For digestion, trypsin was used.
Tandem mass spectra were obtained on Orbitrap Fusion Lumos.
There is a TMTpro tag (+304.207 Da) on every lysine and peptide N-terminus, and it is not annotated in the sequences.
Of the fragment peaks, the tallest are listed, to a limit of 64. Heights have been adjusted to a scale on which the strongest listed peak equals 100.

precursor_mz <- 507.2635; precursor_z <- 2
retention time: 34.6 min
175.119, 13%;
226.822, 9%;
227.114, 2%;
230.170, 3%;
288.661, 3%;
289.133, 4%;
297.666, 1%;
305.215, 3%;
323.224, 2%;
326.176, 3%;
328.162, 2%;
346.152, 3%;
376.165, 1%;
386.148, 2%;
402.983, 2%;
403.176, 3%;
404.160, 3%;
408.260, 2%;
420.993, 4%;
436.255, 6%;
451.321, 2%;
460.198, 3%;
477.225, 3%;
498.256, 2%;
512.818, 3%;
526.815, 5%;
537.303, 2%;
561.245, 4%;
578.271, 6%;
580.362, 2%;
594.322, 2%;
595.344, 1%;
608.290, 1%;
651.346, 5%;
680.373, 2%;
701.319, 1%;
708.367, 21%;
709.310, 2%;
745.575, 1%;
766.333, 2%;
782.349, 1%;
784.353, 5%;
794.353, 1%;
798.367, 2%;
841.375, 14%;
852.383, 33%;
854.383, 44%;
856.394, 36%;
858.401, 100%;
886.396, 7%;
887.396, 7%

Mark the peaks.
y1 = 175.119, y2-NH3 = 289.133, cleaved tag = 305.215, y3-NH3 = 346.152, y4-NH3 = 403.176, a1 = 408.260, b1 = 436.255, y5-NH3 = 460.198, y5 = 477.225, parent-H2O 2+ = 498.256, b2 = 537.303, y6-NH3 = 561.245, y6 = 578.271, b3 = 594.322, b4 = 651.346, a5 = 680.373, b5 = 708.367

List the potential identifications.
* MTGGGMR	0.99

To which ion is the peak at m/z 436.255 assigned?
mz=436.255; ion=b1; description=the first residue (M), charge 1+